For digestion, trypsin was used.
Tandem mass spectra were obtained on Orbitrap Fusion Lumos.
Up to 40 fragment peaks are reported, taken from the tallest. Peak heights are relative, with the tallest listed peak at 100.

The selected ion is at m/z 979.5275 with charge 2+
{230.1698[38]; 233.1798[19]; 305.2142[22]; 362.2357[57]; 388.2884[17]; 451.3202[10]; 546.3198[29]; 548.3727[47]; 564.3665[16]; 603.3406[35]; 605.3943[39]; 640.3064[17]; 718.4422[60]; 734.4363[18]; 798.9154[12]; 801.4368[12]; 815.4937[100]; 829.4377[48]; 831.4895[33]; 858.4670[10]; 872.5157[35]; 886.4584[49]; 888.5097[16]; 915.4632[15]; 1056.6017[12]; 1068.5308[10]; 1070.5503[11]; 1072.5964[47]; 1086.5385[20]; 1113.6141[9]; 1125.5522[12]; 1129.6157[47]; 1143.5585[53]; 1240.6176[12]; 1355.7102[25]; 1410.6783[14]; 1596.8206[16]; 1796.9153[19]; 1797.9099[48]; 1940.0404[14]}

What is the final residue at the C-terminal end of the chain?
K, lysine.

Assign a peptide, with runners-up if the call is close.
{"[+304.2071]-GTPGEPGADGPP[+15.9949]GPK[+304.2071]": "90%"}

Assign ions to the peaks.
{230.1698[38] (?); 233.1798[19] (?); 305.2142[22] (whole tag); 362.2357[57] (b1); 388.2884[17] (?); 451.3202[10] (y1); 546.3198[29] (?); 548.3727[47] (y2); 564.3665[16] (?); 603.3406[35] (?); 605.3943[39] (y3); 640.3064[17] (?); 718.4422[60] (y4); 734.4363[18] (?); 798.9154[12] (y14++); 801.4368[12] (?); 815.4937[100] (y5); 829.4377[48] (?); 831.4895[33] (?); 858.4670[10] (?); 872.5157[35] (y6); 886.4584[49] (?); 888.5097[16] (?); 915.4632[15] (?); 1056.6017[12] (?); 1068.5308[10] (b9-H2O); 1070.5503[11] (?); 1072.5964[47] (?); 1086.5385[20] (b9); 1113.6141[9] (?); 1125.5522[12] (b10-H2O); 1129.6157[47] (?); 1143.5585[53] (b10); 1240.6176[12] (b11); 1355.7102[25] (?); 1410.6783[14] (b13); 1596.8206[16] (y14); 1796.9153[19] (?); 1797.9099[48] (?); 1940.0404[14] (?)}

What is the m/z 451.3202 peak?
m/z 451.3202: y1, the last residue (K), charge 1+.